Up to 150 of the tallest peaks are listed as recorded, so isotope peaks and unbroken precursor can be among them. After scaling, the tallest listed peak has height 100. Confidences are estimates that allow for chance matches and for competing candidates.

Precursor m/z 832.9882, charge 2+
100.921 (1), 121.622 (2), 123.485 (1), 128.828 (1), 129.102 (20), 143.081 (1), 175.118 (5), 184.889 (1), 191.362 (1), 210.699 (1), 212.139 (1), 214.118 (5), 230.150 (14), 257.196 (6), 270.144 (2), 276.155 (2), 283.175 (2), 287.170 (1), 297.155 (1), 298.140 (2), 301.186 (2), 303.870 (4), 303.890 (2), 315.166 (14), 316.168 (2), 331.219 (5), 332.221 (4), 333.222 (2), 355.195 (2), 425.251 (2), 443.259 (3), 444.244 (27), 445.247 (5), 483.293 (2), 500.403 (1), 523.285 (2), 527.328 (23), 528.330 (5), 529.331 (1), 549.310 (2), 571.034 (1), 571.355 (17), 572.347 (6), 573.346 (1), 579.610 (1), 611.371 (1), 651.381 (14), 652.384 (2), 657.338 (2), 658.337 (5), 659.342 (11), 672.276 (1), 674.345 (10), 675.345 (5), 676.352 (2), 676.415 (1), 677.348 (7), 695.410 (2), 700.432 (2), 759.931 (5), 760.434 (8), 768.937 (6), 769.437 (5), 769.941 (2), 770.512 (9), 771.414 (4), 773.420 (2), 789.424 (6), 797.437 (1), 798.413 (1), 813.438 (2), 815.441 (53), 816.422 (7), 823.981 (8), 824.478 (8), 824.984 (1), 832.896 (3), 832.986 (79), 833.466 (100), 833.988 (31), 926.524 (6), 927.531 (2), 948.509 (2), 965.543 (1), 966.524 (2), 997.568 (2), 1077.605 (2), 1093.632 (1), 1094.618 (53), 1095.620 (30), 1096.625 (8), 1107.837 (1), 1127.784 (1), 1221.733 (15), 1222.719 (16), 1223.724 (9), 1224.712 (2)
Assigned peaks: [(129.102, "y1-H2O"), (143.081, "b2"), (212.139, "TK-H2O internal"), (214.118, "b3"), (230.150, "TK internal"), (257.196, "KK internal"), (276.155, "y2"), (283.175, "ATK-H2O internal"), (287.170, "a4"), (297.155, "b4-H2O"), (298.140, "APE internal"), (301.186, "ATK internal"), (315.166, "b4"), (316.168, "b4+i"), (355.195, "PEK internal"), (425.251, "b5-H2O"), (443.259, "b5"), (444.244, "y4"), (445.247, "y4+i"), (483.293, "PEKK internal"), (523.285, "PAPEK internal"), (571.355, "b6"), (572.347, "y5"), (573.346, "y5+i"), (611.371, "b12^2"), (651.381, "b7-NH3"), (652.384, "b7-NH3+i"), (695.410, "b14^2"), (700.432, "y6"), (759.931, "b15^2"), (760.434, "b15^2+i"), (823.981, "precursor-H2O^2"), (824.478, "precursor-H2O^2+i"), (824.984, "precursor-H2O^2+2i"), (832.986, "precursor^2"), (926.524, "y8"), (927.531, "y8+i"), (948.509, "b10-NH3"), (965.543, "b10"), (997.568, "y9"), (1077.605, "y10-NH3"), (1093.632, "b11"), (1094.618, "y10"), (1095.620, "y10+i"), (1096.625, "y10+2i"), (1221.733, "b12"), (1222.719, "y11"), (1223.724, "y11+i")]
Top candidate: AAATKKPAPEKKPAEK (confident, 99%)
Modifications: none; Molecular formula: C74H129N21O22; Theoretical neutral mass: 1663.9621 Da; Precursor error: -0.2 ppm; Explained intensity: 55%; Backbone bonds with an ion: 12 of 15; Stretches of unproven order: P9-E10, P13-A14

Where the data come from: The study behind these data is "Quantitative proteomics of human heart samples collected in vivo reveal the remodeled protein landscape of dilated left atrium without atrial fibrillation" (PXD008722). Sample origin: Homo sapiens. Sample conditions: material: right atrium biopsy; clinical group: mitral valve regurgitation; fraction: 4. Digested with trypsin. Fragmentation: HCD; instrument: Q Exactive.